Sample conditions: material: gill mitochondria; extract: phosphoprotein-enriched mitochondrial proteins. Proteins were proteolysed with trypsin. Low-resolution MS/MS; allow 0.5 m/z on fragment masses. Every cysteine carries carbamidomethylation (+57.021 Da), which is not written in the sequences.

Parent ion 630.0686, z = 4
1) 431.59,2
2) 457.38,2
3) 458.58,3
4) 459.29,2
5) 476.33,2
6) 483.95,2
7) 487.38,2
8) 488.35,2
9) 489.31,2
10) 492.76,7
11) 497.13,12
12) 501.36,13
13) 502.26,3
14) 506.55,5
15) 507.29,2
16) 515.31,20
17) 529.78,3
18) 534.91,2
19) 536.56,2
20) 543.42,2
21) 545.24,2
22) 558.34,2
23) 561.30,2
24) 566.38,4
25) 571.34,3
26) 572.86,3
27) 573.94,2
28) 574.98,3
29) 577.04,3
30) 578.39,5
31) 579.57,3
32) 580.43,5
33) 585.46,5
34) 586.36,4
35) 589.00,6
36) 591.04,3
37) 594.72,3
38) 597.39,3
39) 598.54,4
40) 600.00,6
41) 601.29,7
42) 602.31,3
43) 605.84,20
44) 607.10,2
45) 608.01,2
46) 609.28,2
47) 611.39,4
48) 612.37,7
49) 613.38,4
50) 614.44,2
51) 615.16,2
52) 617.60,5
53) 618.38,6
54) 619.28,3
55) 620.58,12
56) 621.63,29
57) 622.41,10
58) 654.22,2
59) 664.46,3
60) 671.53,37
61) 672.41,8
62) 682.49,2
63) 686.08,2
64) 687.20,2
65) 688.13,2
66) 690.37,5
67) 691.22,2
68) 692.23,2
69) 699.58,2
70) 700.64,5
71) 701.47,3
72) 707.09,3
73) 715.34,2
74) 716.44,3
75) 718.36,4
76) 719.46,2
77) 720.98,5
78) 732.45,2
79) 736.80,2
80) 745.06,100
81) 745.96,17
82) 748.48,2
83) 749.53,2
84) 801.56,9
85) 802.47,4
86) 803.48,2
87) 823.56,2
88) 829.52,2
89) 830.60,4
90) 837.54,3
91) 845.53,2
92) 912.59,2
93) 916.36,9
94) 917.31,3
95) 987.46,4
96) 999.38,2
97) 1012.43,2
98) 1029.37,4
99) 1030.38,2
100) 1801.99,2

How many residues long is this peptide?
Number of residues: 22.

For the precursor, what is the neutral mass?
The neutral mass is 2516.245 Da, from (m/z − 1.00728) × 4.

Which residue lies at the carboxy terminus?
The residue is lysine (K).

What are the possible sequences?
DNKVTEDNIFVSPDQNTVEKPK
Match probability: 99%
Also possible: none

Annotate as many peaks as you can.
y4+	501.36
y11++	621.63
y12++	671.53
y13++	745.06
y13+++	497.13
b6+	687.20
b8+	916.36
b9+	1029.37
b9++	515.31
y14++ or y21+++	801.56
y4+ 13C	502.26
b8+ 13C	917.31
b9+ 13C	1030.38

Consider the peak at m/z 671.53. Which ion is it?
The peak at m/z 671.53 belongs to y12++, i.e. the last 12 residues (VSPDQNTVEKPK), charge 2+.